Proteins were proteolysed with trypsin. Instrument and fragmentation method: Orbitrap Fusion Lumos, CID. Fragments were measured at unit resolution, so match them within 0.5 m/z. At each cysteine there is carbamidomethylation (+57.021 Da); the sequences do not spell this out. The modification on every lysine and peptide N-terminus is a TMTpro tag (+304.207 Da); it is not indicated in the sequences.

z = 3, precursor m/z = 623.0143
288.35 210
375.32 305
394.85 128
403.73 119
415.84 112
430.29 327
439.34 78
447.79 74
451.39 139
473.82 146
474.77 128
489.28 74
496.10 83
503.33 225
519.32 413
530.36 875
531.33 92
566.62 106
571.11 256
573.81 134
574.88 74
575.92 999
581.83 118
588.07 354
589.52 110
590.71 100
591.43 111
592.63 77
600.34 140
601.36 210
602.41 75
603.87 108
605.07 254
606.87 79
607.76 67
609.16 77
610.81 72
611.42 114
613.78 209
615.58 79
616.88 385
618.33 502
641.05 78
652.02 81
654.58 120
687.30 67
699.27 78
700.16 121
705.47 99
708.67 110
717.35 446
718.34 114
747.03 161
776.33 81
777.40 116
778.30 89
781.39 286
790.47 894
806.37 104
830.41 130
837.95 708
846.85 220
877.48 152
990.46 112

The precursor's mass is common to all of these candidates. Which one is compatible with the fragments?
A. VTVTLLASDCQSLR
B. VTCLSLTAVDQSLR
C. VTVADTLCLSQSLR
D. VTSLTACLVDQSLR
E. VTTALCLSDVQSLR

Candidate D. In terms of matched b and y ions, the counts are 6 for A, 8 for B, 5 for C, 15 for D and 7 for E.

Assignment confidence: very strong
Identified fragments: {"y2": 288.35, "y3": 375.32, "y4": 503.33, "y5": 618.33, "y6": 717.35, "y7": 830.41, "y7^2": 415.84, "y8": 990.46, "y8^2": 496.10, "y10^2": 581.83, "b4": 705.47, "b5": 806.37, "b6": 877.48, "b7^2": 519.32, "b8^2": 575.92, "b11^2": 747.03, "b12^2": 790.47, "y5-18": 600.34, "y5-17": 601.36, "y6-18": 699.27, "b13-18^2": 837.95, "y5-17 iso1": 602.41, "y6 iso1": 718.34}